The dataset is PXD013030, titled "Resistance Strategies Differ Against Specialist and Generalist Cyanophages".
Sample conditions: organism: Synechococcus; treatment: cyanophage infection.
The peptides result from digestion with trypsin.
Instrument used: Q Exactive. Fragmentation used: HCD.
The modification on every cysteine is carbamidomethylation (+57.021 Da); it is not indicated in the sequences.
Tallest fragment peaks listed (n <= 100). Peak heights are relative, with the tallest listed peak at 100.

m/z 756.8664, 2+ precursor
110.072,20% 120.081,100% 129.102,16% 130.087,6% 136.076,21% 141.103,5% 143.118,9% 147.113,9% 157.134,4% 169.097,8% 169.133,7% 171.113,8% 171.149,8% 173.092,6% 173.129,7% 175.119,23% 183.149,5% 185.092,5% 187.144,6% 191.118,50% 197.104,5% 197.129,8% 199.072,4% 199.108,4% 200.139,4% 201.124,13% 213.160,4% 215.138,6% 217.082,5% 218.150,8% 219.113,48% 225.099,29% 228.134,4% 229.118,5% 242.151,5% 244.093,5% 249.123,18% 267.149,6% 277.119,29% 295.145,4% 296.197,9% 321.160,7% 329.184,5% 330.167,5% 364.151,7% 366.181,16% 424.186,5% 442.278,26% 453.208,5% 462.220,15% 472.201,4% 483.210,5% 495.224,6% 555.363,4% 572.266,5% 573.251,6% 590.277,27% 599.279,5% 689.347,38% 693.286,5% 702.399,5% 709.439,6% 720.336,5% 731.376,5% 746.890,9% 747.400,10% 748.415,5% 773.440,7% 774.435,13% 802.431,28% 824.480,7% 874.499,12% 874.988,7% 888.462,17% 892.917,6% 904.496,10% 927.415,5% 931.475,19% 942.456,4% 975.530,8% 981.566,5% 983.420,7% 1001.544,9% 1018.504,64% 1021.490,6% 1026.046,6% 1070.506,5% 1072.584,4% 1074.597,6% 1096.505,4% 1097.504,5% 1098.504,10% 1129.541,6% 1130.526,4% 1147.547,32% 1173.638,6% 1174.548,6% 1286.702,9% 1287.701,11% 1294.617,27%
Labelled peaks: none
Possible peptides: no confident match
Observed mass: 1511.718 Da